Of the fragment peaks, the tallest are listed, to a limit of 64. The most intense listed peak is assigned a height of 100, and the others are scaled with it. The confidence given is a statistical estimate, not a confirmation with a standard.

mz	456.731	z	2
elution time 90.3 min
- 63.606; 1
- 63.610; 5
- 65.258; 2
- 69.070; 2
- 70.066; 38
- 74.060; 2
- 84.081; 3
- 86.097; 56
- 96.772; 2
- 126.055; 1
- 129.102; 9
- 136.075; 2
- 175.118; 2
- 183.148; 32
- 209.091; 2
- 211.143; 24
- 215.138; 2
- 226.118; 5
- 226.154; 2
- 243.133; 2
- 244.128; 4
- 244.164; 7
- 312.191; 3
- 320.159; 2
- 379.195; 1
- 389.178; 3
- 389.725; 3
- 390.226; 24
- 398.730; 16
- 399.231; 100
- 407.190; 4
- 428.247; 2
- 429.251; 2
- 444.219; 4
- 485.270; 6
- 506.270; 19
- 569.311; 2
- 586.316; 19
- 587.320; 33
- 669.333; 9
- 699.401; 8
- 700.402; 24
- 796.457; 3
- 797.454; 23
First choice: DKYPSFR, highly likely
Molecular formula: C42H61N11O12; Monoisotopic mass: 911.4501 Da; Share of listed intensity explained: 18%; Bonds covered: 3 of 6; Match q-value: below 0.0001; Measured neutral mass: 911.447 Da; Order not shown by the fragments: D1-K2, P4-F6
Assigned peaks:
| m/z | ion |
|---|---|
| 70.066 | imm. P |
| 84.081 | imm. K-17 |
| 136.075 | imm. Y |
| 175.118 | y1 |
| 226.118 | b2-18 |
| 244.128 | b2 |
| 379.195 | a3 |
| 389.178 | b3-18 |
| 407.190 | b3 |
| 506.270 | y4 |
| 669.333 | y5 |
Apparently also in the isolation window: IPLTGPSPK (2+), giving b2 211.143, y2 244.164, y4 428.247, y5 485.270, y6 586.316, y7 699.401, y8 796.457

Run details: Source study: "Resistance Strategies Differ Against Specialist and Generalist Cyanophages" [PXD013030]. Sample conditions: organism: Synechococcus; treatment: cyanophage infection. Peptides were generated by digestion with trypsin. Acquisition details: instrument Q Exactive, fragmentation HCD.